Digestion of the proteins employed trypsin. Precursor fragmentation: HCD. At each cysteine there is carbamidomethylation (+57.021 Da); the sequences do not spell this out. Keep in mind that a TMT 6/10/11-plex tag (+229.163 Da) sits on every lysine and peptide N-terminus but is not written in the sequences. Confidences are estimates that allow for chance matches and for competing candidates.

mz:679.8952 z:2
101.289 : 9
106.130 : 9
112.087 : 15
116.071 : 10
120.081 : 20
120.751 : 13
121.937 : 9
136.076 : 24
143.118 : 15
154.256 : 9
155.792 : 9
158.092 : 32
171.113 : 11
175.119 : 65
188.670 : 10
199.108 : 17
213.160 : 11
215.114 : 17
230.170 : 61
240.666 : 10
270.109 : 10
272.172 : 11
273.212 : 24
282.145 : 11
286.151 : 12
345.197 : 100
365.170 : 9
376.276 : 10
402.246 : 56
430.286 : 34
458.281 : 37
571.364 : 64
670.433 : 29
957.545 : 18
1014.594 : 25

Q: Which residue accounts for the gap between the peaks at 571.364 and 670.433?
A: Observed 99.069, residue mass 99.068, matched to valine (V).

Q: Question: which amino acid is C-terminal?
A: R (arginine).

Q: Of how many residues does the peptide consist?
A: Its length is 11 residues.

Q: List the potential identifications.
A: DILVATDVAGR
Posterior probability: 99%
Also possible: none found

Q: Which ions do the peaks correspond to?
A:
| m/z | ion |
|---|---|
| 112.087 | imm. R-17 |
| 143.118 | internal-VA-28 |
| 158.092 | y1-17 |
| 171.113 | internal-VA |
| 175.119 | y1 |
| 213.160 | internal-LV |
| 215.114 | y2-17 |
| 230.170 | tag ion |
| 286.151 | y3-17 |
| 345.197 | b1 |
| 402.246 | y4 |
| 430.286 | a2 |
| 458.281 | b2 |
| 571.364 | b3 |
| 670.433 | b4 |
| 957.545 | b7 |
| 1014.594 | y10 |

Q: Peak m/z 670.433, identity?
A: m/z 670.433 is b4: the first 4 residues (DILV), charge 1+.

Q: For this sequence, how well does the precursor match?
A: Computed m/z 679.8957, giving -0.7 ppm error.